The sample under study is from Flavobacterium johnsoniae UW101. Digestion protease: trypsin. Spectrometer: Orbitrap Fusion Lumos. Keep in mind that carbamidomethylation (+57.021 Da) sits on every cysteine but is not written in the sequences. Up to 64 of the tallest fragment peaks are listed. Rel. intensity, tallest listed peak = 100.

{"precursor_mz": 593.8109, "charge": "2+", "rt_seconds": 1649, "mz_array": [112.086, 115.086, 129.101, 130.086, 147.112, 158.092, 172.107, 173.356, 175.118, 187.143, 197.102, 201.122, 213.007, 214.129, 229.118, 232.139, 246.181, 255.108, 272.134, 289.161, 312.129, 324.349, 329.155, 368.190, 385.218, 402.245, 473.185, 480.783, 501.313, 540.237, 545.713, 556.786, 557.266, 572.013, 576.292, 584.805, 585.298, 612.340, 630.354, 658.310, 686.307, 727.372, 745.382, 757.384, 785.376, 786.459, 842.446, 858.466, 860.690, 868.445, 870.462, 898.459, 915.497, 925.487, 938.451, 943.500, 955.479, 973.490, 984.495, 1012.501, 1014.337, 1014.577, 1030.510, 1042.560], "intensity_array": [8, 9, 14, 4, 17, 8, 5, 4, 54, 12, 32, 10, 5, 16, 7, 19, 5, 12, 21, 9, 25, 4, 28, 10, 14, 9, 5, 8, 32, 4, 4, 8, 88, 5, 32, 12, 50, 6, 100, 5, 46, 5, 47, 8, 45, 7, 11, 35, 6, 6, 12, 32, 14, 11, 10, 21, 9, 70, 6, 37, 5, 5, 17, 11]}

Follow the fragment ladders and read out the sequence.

Given a precursor m/z of 593.8109 and a charge of 2+, the neutral mass equals 1185.607 Da.

Take water plus a proton (19.018) as the start and read the y series from the C-terminus:
y1 175.118: +156.100 = R
y2 289.161: +114.043 = N
y3 402.245: +113.084 = L/I
y4 501.313: +99.068 = V
y5 630.354: +129.041 = E
y6 745.382: +115.028 = D
y7 858.466: +113.084 = L/I
y8 973.490: +115.024 = D
Intact peptide (MH+) less the final y ion: 213.12 = maybe G + R, or N + V; order not shown

b series (read from the N-terminus; start 1.007, a proton):
b2 214.129: +213.122 = maybe G + R, or N + V; order not shown
b3 329.155: +115.026 = D
b5 557.266: +228.111 = maybe D + L/I, or E + V, or M + P; order not shown
b6 686.307: +129.041 = E
b7 785.376: +99.069 = V
b8 898.459: +113.083 = L/I
b9 1012.501: +114.042 = N
Beyond the last b ion, up to the whole peptide (MH+, less water): 156.10 = R

Combined: [213.122 Da]DLDEVLNR. These steps give only the mass of each gap. Read L as L or I.

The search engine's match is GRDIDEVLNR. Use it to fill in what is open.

213.122 Da is GR, whose residues add up to 213.123.
The whole peptide comes to 1185.610 Da, against 1185.607 measured.

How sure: confident, 99%
Assigned peaks:
175.118,y1
289.161,y2
402.245,y3
501.313,y4
630.354,y5
745.382,y6
858.466,y7
973.490,y8
214.129,b2
329.155,b3
557.266,b5
686.307,b6
785.376,b7
898.459,b8
1012.501,b9
158.092,y1-17
272.134,y2-17
385.218,y3-17
612.340,y5-18
727.372,y6-18
955.479,y8-18
556.786,y9-17^2
197.102,b2-17
312.129,b3-17
540.237,b5-17
658.310,a6
757.384,a7
870.462,a8
584.805,parent-18^2
585.298,parent-17^2
201.122,internal DI-28
229.118,internal DI
473.185,internal DIDE
112.086,imm R-17